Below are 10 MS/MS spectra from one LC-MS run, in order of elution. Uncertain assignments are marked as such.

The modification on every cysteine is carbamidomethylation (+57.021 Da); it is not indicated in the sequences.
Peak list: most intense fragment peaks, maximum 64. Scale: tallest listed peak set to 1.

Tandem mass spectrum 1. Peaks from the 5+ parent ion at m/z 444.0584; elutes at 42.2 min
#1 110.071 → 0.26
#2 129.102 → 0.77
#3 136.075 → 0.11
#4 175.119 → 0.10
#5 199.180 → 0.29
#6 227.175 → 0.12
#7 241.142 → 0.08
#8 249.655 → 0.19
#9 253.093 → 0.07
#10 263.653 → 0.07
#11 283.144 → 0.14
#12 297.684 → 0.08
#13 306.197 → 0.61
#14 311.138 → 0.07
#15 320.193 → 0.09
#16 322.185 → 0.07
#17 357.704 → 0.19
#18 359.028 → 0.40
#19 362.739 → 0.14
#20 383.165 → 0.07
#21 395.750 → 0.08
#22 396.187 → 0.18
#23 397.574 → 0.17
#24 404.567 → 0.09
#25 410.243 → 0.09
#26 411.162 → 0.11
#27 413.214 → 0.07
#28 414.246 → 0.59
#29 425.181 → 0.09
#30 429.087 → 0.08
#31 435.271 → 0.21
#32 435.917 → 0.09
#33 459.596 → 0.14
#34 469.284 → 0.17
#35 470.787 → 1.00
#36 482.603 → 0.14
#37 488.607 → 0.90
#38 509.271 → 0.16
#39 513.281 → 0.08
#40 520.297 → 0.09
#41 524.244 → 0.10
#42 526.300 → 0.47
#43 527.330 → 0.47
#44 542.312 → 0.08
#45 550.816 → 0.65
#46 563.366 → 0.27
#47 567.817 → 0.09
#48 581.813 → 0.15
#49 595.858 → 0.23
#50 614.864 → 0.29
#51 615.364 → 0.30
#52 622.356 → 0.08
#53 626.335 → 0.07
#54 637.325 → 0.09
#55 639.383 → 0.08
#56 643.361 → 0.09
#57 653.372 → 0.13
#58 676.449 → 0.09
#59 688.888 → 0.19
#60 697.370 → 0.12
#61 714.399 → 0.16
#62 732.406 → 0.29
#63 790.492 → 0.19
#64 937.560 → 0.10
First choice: (ac)-GGKEILLSADHIIIATGGRPR (highly likely)
Calculated monoisotopic mass: 2215.2437 Da
Peaks accounted for:
110.071	H immonium
175.119	y1
199.180	int. IL-CO
227.175	int. IL
253.093	int. DH
322.185	y6^2
357.704	y7^2
396.187	b4-H2O
397.574	y11^3
411.162	int. SADH
414.246	y8^2
435.917	y12^3
459.596	y13^3
470.787	y9^2
488.607	y14^3
509.271	b5-H2O
526.300	y15^3
527.330	y10^2
542.312	y5
595.858	y11^2
622.356	b6-H2O
626.335	y6-NH3
643.361	y6
653.372	y12^2
688.888	y13^2
697.370	y7-NH3
714.399	y7
732.406	y14^2

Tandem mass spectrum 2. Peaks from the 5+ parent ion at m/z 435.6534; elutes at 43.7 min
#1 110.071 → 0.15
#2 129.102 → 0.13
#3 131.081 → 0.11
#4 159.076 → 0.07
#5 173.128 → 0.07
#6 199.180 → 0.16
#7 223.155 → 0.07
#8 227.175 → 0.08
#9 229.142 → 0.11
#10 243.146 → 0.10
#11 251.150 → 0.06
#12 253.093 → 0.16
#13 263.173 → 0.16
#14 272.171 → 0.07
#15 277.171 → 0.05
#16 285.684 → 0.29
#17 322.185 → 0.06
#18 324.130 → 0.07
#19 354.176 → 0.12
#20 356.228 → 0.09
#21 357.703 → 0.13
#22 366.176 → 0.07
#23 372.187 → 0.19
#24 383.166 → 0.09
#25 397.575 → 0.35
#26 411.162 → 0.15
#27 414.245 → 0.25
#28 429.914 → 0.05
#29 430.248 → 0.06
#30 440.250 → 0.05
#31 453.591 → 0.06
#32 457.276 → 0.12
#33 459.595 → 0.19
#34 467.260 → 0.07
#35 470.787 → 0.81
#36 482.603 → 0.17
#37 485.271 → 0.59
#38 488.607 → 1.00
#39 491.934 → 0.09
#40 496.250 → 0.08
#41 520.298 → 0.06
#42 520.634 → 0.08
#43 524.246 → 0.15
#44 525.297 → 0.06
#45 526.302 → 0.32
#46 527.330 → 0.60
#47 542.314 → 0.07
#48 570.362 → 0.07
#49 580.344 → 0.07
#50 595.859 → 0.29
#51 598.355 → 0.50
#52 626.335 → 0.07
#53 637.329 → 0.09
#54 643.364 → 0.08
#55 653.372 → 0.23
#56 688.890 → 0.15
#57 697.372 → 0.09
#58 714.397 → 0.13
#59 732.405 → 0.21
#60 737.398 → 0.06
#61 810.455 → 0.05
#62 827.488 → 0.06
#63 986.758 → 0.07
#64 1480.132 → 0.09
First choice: GGKEILLSADHIIIATGGRPR (almost certain)
Calculated monoisotopic mass: 2173.2331 Da
Peaks accounted for:
110.071	H immonium
131.081	int. SA-CO
159.076	int. SA
199.180	int. IL-CO
223.155	int. HI-CO
227.175	int. IL
243.146	b3
251.150	int. HI
253.093	int. DH
272.171	y2
322.185	y6^2
324.130	int. ADH
354.176	b4-H2O
357.703	y7^2
366.176	int. DHI
372.187	b4
397.575	y11^3
411.162	int. SADH
414.245	y8^2
457.276	a5
459.595	y13^3
467.260	b5-H2O
470.787	y9^2
485.271	b5
488.607	y14^3
526.302	y15^3
527.330	y10^2
542.314	y5
570.362	a6
580.344	b6-H2O
595.859	y11^2
598.355	b6
626.335	y6-NH3
643.364	y6
653.372	y12^2
688.890	y13^2
697.372	y7-NH3
714.397	y7
732.405	y14^2
810.455	y8-NH3
827.488	y8

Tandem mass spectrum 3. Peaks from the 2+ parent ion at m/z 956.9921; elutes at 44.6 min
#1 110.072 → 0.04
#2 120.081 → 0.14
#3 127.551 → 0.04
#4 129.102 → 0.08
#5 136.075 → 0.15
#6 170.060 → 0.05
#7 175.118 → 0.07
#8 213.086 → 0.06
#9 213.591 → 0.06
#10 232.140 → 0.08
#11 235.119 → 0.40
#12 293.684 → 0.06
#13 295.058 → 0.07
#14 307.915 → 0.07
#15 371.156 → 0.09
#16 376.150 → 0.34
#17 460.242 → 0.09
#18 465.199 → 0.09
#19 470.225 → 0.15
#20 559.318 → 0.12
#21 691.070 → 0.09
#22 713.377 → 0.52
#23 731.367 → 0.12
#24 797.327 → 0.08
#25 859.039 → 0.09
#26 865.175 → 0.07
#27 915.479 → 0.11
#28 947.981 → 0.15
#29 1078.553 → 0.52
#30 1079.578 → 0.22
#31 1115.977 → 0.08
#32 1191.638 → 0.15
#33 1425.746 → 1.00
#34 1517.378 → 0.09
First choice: EATSVPHIYAIGDVVEGR (highly likely)
Calculated monoisotopic mass: 1911.9690 Da
Peaks accounted for:
110.072	H immonium
136.075	Y immonium
175.118	y1
232.140	y2
235.119	int. PH
371.156	b4-H2O
470.225	b5-H2O
559.318	y5
713.377	y13^2
731.367	y7
915.479	y9
947.981	prec-H2O^2
1078.553	y10
1191.638	y11
1425.746	y13

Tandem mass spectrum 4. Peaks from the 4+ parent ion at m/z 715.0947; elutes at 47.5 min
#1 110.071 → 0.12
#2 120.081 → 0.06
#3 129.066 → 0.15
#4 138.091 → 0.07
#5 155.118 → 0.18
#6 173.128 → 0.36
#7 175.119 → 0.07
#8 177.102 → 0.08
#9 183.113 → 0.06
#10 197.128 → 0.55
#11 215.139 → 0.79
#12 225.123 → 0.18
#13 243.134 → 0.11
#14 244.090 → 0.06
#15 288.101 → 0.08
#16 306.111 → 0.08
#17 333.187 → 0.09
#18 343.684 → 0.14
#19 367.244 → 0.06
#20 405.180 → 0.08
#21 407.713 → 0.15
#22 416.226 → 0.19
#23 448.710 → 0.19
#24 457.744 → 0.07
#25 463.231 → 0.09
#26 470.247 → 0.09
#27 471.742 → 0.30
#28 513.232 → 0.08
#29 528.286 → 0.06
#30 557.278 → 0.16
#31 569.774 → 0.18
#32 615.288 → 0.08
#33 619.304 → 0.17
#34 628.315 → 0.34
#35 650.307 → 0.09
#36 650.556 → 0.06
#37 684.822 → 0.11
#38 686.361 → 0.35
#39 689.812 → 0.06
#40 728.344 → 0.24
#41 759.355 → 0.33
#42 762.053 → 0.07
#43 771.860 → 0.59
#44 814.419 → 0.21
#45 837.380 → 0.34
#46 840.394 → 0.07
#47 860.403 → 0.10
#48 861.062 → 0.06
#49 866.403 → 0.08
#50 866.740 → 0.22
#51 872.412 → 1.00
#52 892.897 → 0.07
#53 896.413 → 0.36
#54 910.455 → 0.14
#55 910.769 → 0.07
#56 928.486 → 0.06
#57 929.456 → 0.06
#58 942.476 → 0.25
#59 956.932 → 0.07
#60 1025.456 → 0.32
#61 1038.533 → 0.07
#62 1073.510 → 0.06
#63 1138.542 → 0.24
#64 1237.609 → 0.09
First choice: (ac)-SIPLRGFDQQMSSMVIEHMASHGTR (almost certain)
Calculated monoisotopic mass: 2856.3469 Da
Peaks accounted for:
110.071	H immonium
120.081	F immonium
175.119	y1
215.139	a2
225.123	b2-H2O
243.134	b2
244.090	int. DQ
288.101	int. MSS-H2O
306.111	int. MSS
333.187	y3
367.244	int. PLR
405.180	int. SSMV
448.710	y8^2
470.247	y4
513.232	y9^2
557.278	y5
569.774	y10^2
619.304	y11^2
628.315	y6
684.822	y12^2
686.361	int. PLRGFD
728.344	y13^2
759.355	y7
771.860	y14^2
837.380	y15^2
872.412	y23^3
892.897	y16-NH3^2
896.413	y8
928.486	b8
956.932	y17-NH3^2
1025.456	y9
1038.533	b9-H2O
1138.542	y10
1237.609	y11

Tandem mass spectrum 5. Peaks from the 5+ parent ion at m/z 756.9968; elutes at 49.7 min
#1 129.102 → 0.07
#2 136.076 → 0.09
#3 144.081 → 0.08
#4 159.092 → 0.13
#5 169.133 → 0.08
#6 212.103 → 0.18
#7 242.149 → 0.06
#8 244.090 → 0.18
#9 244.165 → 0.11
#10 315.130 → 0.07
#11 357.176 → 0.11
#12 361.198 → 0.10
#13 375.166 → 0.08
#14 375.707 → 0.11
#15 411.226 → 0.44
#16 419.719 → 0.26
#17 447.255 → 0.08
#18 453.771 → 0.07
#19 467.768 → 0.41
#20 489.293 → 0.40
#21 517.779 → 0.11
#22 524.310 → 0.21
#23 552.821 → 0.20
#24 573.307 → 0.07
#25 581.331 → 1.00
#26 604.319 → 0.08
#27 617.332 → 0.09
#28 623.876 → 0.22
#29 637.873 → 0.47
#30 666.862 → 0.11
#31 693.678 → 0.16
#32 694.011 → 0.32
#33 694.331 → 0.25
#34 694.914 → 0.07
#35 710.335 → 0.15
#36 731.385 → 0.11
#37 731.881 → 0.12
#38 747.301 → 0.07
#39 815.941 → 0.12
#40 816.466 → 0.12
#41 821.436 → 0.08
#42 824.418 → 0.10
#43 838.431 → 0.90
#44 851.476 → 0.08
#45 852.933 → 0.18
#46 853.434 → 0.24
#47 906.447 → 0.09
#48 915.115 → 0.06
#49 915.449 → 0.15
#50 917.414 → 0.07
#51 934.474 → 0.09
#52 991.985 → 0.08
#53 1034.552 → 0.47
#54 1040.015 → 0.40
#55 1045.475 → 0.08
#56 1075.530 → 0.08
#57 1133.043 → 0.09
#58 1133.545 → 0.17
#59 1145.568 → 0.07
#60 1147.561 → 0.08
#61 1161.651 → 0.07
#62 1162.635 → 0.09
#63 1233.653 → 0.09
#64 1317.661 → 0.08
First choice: (ac)-KLMHQAALLGGLIQDAPNYGWEVAQPVPHDWRK (highly likely)
Calculated monoisotopic mass: 3779.9359 Da
Peaks accounted for:
129.102	y1-H2O
136.076	Y immonium
159.092	W immonium
315.130	int. QDA
357.176	int. IQD
375.166	int. PNY
419.719	y6^2
489.293	y3
517.779	y8^2
573.307	b11-NH3^2
604.319	y4
617.332	y10^2
666.862	y11^2
693.678	y17^3
694.011	y17^3 M+1
694.914	b13^2
731.385	y12^2
731.881	y12^2 M+1
824.418	y13^2
838.431	y6
852.933	y14^2
853.434	y14^2 M+1
1034.552	y8
1040.015	y17^2
1075.530	y18^2
1133.043	y19^2
1133.545	y19^2 M+1
1162.635	b11
1233.653	y10

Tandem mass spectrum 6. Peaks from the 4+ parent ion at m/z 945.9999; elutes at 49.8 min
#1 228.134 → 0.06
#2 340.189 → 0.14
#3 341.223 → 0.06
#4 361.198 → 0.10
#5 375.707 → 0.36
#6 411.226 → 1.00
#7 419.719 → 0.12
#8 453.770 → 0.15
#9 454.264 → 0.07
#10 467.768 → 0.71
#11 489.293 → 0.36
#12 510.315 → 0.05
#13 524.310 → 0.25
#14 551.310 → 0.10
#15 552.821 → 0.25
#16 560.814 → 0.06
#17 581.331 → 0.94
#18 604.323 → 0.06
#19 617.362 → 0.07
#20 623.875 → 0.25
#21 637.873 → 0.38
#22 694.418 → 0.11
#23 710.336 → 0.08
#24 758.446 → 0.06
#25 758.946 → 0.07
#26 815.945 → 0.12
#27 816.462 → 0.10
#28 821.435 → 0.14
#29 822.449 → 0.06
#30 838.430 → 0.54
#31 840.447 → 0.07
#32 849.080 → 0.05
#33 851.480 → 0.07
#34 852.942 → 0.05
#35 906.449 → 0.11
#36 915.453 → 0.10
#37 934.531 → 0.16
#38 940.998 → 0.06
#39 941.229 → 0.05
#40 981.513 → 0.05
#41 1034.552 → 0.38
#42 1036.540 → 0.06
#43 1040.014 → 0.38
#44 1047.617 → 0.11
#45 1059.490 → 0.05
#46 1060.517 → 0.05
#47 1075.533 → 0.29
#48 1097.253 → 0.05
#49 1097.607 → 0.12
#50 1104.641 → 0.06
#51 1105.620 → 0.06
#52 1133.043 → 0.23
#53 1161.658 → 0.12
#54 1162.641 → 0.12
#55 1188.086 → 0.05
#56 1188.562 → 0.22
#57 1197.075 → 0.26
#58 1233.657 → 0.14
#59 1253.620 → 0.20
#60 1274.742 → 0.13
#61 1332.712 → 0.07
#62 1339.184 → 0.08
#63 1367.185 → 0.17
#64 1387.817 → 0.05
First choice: (ac)-KLMHQAALLGGLIQDAPNYGWEVAQPVPHDWRK (highly likely)
Calculated monoisotopic mass: 3779.9359 Da
Peaks accounted for:
228.134	int. LGG
419.719	y6^2
489.293	y3
604.323	y4
758.946	b14^2
816.462	b15^2
838.430	y6
852.942	y14^2
1034.552	y8
1040.014	y17^2
1075.533	y18^2
1105.620	b10
1133.043	y19^2
1162.641	b11
1188.086	y20-H2O^2
1188.562	y20-NH3^2
1197.075	y20^2
1233.657	y10
1253.620	y21^2
1332.712	y11
1367.185	y24^2

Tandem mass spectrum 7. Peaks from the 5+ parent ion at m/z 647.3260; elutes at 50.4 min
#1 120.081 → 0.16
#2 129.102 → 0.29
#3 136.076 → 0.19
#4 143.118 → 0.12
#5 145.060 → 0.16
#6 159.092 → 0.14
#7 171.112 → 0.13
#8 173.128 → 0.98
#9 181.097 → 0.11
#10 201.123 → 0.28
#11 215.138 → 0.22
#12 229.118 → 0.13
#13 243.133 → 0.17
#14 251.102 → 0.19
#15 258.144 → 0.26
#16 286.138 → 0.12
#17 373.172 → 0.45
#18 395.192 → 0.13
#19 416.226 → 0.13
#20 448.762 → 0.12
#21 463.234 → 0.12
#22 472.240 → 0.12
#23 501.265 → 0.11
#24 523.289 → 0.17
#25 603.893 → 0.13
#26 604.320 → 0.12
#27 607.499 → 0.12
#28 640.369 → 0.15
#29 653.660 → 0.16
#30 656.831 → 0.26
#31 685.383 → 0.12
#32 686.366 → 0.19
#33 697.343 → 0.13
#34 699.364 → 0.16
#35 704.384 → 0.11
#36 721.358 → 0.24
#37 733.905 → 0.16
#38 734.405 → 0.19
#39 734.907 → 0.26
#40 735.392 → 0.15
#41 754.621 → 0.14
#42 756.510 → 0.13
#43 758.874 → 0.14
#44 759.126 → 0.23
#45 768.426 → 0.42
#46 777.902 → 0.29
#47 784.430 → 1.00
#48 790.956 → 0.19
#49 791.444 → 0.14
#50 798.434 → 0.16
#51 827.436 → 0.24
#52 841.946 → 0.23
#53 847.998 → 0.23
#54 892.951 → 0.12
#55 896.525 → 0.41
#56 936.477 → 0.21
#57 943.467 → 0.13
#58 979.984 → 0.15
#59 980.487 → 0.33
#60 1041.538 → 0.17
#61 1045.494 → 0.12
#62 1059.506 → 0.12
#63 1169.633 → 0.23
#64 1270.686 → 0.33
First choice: SIPLRGFDQQMSSMVIEHMASHGTRFLR with an M+1 precursor (highly likely)
Calculated monoisotopic mass: 3230.5900 Da
Peaks accounted for:
120.081	F immonium
173.128	a2
201.123	b2
653.660	y17^3
656.831	y11^2
686.366	int. PLRGFD
697.343	y18^3
721.358	y12^2
777.902	y13^2
827.436	y14^2
892.951	y15^2
936.477	y16^2
979.984	y17^2
980.487	y17^2 M+1
1045.494	y18^2

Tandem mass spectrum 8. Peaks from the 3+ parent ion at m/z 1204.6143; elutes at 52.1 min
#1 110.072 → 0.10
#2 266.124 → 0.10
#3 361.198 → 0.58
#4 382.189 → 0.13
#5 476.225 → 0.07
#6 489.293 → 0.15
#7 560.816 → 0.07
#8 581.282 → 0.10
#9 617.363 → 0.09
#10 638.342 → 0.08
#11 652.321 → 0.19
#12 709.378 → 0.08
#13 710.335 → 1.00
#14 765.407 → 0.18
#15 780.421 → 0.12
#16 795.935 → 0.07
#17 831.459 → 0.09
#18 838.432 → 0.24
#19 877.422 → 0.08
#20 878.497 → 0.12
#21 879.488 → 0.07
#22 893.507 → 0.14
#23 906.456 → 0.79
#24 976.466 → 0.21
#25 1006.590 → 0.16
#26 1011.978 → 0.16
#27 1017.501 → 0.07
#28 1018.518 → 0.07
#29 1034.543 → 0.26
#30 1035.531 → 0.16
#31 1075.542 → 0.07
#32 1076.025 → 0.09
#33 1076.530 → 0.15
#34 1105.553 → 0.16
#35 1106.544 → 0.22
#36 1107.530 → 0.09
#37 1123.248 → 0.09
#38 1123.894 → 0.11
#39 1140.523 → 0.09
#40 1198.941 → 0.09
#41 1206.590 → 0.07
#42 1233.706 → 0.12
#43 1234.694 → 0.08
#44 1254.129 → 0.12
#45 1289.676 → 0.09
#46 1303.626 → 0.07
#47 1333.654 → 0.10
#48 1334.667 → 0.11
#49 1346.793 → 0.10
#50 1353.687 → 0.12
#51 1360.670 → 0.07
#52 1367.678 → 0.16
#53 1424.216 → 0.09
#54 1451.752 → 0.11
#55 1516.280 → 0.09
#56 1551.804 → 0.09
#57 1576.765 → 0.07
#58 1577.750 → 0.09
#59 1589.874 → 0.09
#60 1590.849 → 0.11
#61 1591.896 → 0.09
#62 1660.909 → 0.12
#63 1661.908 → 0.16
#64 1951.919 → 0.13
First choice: KLMHQAALLGGLIQDAPN(deam)YGWEVAQPVPHDWR (highly likely); alternatively KLMHQAALLGGLIQ(deam)DAPNYGWEVAQPVPHDWR (less likely)
These differ only in where the modification sits.
Calculated monoisotopic mass: 3610.8143 Da
Peaks accounted for under the best match:
110.072	H immonium
266.124	int. HQ
361.198	y2
382.189	int. LMH
476.225	y3
560.816	b11^2
617.363	b12^2
638.342	b5
709.378	b6
710.335	y5
780.421	b7
879.488	b17^2
893.507	b8
906.456	y7
976.466	y16^2
1006.590	b9
1011.978	y17^2
1017.501	y8-NH3
1018.518	b19^2
1105.553	y9
1198.941	prec-NH3^3
1233.706	b12
1254.129	b23^2
1289.676	b24^2
1303.626	y23^2
1333.654	y11
1334.667	y11 M+1
1346.793	b13
1353.687	b25^2
1451.752	b27^2
1551.804	y28^2
1576.765	y13
1589.874	b15
1660.909	b16
1661.908	b16 M+1
1951.919	y16

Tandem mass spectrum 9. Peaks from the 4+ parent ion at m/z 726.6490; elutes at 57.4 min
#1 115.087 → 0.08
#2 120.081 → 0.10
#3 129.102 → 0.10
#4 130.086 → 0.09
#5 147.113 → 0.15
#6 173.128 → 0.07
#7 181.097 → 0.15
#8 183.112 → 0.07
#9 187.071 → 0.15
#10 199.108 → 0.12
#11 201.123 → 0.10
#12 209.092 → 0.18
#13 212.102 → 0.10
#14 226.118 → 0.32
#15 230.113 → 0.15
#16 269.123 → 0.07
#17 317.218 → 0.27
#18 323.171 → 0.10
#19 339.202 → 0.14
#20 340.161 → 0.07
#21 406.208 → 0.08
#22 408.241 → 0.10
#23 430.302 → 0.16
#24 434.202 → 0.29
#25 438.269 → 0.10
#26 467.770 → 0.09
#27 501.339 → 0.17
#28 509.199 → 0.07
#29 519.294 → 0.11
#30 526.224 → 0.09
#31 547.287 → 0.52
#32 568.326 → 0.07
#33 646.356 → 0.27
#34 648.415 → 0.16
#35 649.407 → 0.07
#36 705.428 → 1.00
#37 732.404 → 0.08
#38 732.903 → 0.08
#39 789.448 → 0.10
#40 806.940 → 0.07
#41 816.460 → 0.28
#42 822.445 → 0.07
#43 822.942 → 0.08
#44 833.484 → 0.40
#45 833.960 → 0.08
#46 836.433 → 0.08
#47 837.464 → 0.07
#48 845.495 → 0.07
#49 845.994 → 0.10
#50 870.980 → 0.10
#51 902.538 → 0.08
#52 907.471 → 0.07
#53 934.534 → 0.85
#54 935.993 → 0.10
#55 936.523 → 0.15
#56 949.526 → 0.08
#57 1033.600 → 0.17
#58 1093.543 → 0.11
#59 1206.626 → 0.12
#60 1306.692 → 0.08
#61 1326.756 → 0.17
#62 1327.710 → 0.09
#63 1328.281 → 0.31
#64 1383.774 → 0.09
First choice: EPPQLVLGLHFLGPNAGEVTQGFALGIK with an M+1 precursor (more likely than not); alternatively EPPQLVLGLHFLGPN(deam)AGEVTQGFALGIK (less likely)
Deamidation and a 13C precursor both add about 1 Da.
Peaks accounted for under the best match:
120.081	F immonium
129.102	y1-H2O
130.086	y1-NH3
147.113	y1
173.128	int. VT-CO
183.112	int. VT-H2O
187.071	int. GE
199.108	a2
201.123	int. VT
209.092	b2-H2O
212.102	int. PN
226.118	int. PQ
230.113	int. TQ
269.123	int. GPN
317.218	y3
323.171	int. PPQ
339.202	int. PQL
340.161	int. GPNA
430.302	y4
434.202	b4-H2O
438.269	int. PQLV
467.770	y9^2
501.339	y5
547.287	b5-H2O
646.356	b6-H2O
705.428	y7
806.940	b15^2
816.460	b8-H2O
833.484	y8
870.980	b17^2
934.534	y9
1033.600	y10
1326.756	b12-H2O
1383.774	b13-H2O

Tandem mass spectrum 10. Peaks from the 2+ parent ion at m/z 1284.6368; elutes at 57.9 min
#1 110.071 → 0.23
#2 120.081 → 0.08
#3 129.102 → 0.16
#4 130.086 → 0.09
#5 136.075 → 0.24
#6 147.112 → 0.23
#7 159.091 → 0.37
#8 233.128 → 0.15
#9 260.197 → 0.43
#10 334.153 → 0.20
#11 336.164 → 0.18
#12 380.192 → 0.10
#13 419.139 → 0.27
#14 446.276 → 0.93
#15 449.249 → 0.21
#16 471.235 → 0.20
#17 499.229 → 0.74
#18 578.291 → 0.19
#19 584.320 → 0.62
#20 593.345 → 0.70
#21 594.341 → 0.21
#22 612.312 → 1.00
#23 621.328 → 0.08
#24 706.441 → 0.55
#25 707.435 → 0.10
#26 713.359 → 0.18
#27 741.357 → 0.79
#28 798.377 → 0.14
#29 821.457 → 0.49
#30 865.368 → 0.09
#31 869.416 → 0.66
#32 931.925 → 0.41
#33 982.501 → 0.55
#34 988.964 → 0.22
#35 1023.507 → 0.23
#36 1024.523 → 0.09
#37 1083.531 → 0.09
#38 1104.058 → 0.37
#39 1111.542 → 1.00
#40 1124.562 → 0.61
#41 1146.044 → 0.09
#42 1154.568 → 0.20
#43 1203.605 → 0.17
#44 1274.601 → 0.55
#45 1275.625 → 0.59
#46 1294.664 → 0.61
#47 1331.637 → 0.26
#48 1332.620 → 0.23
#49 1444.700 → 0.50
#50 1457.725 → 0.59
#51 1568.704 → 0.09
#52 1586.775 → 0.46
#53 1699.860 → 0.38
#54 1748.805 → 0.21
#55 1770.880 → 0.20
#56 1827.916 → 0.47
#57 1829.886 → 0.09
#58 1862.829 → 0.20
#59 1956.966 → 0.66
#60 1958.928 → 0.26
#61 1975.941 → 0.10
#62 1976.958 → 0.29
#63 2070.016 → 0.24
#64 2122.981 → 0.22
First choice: YPTHIEGALEYGITSDDIFWLK (almost certain)
Calculated monoisotopic mass: 2567.2584 Da
Peaks accounted for:
110.071	H immonium
120.081	F immonium
129.102	y1-H2O
130.086	y1-NH3
136.075	Y immonium
147.112	y1
159.091	W immonium
233.128	a2
260.197	y2
334.153	int. FW
336.164	int. PTH
380.192	int. HIE
419.139	int. TSDD
446.276	y3
449.249	int. PTHI
471.235	a4
499.229	b4
578.291	int. PTHIE
584.320	a5
593.345	y4
612.312	b5
713.359	a6
741.357	b6
798.377	b7
821.457	y6
869.416	b8
931.925	b17^2
982.501	b9
1023.507	y8
1104.058	y19^2
1111.542	b10
1124.562	y9
1146.044	b20-H2O^2
1154.568	y20^2
1274.601	b11
1275.625	prec-H2O^2
1294.664	y11
1331.637	b12
1444.700	b13
1457.725	y12
1586.775	y13
1699.860	y14
1770.880	y15
1827.916	y16
1862.829	b17
1956.966	y17
1975.941	b18
2070.016	y18
2122.981	b19

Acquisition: The material is from Homo sapiens. Enzyme: trypsin. The fragments were produced by HCD.